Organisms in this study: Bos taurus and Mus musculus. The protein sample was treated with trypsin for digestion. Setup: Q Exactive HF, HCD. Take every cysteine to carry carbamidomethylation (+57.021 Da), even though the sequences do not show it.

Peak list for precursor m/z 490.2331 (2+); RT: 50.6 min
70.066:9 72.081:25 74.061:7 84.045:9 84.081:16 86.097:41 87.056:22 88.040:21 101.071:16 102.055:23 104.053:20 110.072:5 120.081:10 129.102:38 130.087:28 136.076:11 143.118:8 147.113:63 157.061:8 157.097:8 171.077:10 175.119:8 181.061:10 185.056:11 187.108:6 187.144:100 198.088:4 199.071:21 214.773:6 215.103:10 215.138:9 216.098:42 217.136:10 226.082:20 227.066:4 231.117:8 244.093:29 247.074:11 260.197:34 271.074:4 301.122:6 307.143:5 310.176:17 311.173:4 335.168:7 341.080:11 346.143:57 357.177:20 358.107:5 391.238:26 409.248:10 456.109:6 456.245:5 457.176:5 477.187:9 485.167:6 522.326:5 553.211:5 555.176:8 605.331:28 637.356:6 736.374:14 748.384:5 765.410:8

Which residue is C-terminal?
Lysine, symbol K.

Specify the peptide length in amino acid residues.
It has 8 residues.

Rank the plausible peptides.
NEMDVMIK, probability 0.99

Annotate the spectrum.
  72.08 immonium V
  84.05 immonium E-H2O
  84.08 immonium K-NH3
  86.10 immonium L/I
  87.06 a1
  88.04 immonium D
  102.06 immonium E
  104.05 immonium M
  129.10 y1-H2O
  130.09 y1-NH3
  147.11 y1
  216.10 a2
  226.08 b2-H2O
  227.07 b2-NH3
  244.09 b2
  260.20 y2
  346.14 int MDV
  358.11 b3-NH3
  391.24 y3
  477.19 int MDVM
  605.33 y5
  736.37 y6

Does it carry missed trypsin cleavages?
Missed cleavages: none.

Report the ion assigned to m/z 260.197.
The annotation at m/z 260.197 is y2, which stands for the last 2 residues (IK), charge 1+.

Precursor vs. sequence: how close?
Computed m/z 490.2330, giving +0.2 ppm error.